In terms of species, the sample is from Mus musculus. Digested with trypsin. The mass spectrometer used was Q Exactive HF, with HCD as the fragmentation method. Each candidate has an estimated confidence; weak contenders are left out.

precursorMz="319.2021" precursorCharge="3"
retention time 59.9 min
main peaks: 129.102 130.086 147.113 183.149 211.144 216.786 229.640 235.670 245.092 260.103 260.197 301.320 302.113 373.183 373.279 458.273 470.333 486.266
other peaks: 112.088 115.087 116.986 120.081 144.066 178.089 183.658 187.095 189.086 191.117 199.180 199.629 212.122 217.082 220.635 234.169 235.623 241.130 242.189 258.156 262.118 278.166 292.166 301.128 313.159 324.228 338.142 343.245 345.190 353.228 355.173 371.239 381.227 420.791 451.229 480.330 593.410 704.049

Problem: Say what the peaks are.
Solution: 373.183 -> b(3)+; 147.113 -> y(1)+; 260.197 -> y(2)+; 211.144 -> internal IP; 129.102 -> y(1)-H2O+; 486.266 -> b(4)+; 470.333 -> y(4)+; 183.149 -> internal IP-CO; 130.086 -> y(1)-NH3+; 373.279 -> y(3)+; 235.670 -> y(4)++; 458.273 -> a(4)+; 112.088 -> imm(R-NH3); 355.173 -> b(3)-H2O+; 371.239 -> internal TRI; 258.156 -> internal TR; 292.166 -> b(5)++; 187.095 -> b(3)++; 324.228 -> internal IPL; 480.330 -> internal RIPL; 217.082 -> b(2)+; 420.791 -> y(7)++; 189.086 -> a(2)+; 353.228 -> internal TRI-H2O; 345.190 -> a(3)+; 178.089 -> b(3)-H2O++

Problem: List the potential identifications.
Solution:
1. DTRIPLLK | 0.99

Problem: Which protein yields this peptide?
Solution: Lysophospholipase D GDPD1 (Gdpd1, Q9CRY7), residues 130 to 137.